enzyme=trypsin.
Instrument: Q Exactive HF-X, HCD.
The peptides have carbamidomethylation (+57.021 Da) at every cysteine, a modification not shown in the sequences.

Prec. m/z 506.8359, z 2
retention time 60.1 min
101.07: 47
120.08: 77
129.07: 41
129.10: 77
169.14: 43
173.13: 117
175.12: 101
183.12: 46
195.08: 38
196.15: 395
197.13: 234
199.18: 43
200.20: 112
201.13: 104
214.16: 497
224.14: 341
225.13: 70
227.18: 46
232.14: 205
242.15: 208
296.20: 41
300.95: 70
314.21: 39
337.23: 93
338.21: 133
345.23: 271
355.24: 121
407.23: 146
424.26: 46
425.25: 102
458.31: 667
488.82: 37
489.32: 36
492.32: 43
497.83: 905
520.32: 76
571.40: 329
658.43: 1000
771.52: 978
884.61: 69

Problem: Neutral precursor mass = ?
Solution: 1011.657 Da, found by subtracting 1.00728 from the m/z and multiplying the difference by 2.

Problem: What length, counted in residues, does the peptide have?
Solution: Residues: 9.

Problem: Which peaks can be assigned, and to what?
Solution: 101.07 -> a1; 173.13 -> int LS-CO; 175.12 -> y1; 183.12 -> int LS-H2O; 199.18 -> int LL-CO; 201.13 -> int LS; 214.16 -> a2; 224.14 -> b2-H2O; 225.13 -> b2-NH3; 227.18 -> int LL; 232.14 -> y2; 242.15 -> b2; 296.20 -> int LLS-H2O; 314.21 -> int LLS; 337.23 -> b3-H2O; 338.21 -> b3-NH3; 345.23 -> y3; 355.24 -> b3; 424.26 -> b4-H2O; 425.25 -> b4-NH3; 458.31 -> y4; 497.83 -> precursor-H2O++; 571.40 -> y5; 658.43 -> y6; 771.52 -> y7; 884.61 -> y8

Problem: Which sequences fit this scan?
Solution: QLLSILLGR, 0.99

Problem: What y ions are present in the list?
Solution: y1, y2, y3, y4, y5, y6, y7 and y8.

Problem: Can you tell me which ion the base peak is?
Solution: The signal at m/z 658.43 is annotated y6: the last 6 residues (SILLGR), charge 1+.

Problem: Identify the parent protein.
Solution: MarR family transcriptional regulator (RAK27_04425, A0AAW9JN95, Carnobacterium maltaromaticum), residues 123 to 131.

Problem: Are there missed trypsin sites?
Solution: None.